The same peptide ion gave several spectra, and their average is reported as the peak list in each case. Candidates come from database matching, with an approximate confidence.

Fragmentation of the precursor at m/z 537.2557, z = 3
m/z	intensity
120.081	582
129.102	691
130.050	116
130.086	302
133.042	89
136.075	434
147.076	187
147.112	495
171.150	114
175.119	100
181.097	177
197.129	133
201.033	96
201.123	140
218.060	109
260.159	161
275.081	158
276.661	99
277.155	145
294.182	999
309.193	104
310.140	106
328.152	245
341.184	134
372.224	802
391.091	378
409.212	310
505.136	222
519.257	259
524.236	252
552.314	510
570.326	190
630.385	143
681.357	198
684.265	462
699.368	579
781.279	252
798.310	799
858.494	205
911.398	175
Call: KATAPTELNC(+57.02)DDFK, 99%
Theoretical neutral mass: 1608.7454 Da
From protein: Serine protease inhibitor Kazal-type 5 (SPINK5, Q9NQ38)
Location: 88-101
Order taken from the database: K1-A4, P5-T6
Annotated peaks: 147.112 [y1] | 294.182 [y2] | 409.212 [y3] | 524.236 [y4] | 684.265 [y5] | 798.310 [y6] | 911.398 [y7] | 372.224 [b4] | 570.326 [b6] | 699.368 [b7] | 129.102 [y1-H2O] | 130.086 [y1-NH3] | 277.155 [y2-NH3] | 781.279 [y6-NH3] | 552.314 [b6-H2O] | 276.661 [b6-H2O²⁺] | 681.357 [b7-H2O] | 341.184 [b7-H2O²⁺] | 275.081 [internal NC(+57.02)] | 310.140 [internal PTE-H2O] | 328.152 [internal PTE] | 391.091 [internal C(+57.02)DD] | 505.136 [internal NC(+57.02)DD] | 120.081 [immonium F] | 133.042 [immonium C(cam)]

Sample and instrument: Sample source (organism): Homo sapiens. Ions fragmented via HCD.